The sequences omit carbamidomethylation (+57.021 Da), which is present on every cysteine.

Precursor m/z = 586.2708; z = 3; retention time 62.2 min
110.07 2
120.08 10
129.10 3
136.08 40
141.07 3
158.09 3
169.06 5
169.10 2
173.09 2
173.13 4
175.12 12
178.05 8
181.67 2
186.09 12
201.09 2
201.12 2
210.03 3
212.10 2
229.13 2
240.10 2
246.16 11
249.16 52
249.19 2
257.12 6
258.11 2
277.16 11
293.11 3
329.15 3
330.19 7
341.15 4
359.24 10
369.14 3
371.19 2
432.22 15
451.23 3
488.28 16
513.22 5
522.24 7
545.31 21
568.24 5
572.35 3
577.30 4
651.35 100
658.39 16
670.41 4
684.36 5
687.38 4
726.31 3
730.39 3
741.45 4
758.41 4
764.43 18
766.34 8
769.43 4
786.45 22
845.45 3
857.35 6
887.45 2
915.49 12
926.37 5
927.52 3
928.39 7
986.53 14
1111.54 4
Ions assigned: y1 = 175.12, y3 = 451.23, y6 = 766.34, y7 = 926.37, b7 = 684.36, y1-NH3 = 158.09, imm(F) = 120.08
Putative peptide: NKPTTAAFCDAEFER
Reliability: 90%
Mass error: +1.1 ppm
Bond coverage: 5 of 14
Protein match: Probable peptidase (Rv0457c, O07178)
Another precursor seems to contribute: ANAEQILGEAR [z=2] - b2 = 186.09, y2 = 246.16, b3 = 257.12, y4 = 432.22, y5 = 545.31, y6 = 658.39, y7 = 786.45, y8 = 915.49, y9 = 986.53

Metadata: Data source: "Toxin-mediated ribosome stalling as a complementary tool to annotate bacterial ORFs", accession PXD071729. The specimen is from Mycobacterium tuberculosis H37Rv. Enzyme used for proteolysis: trypsin. Acquisition was done on Orbitrap Eclipse.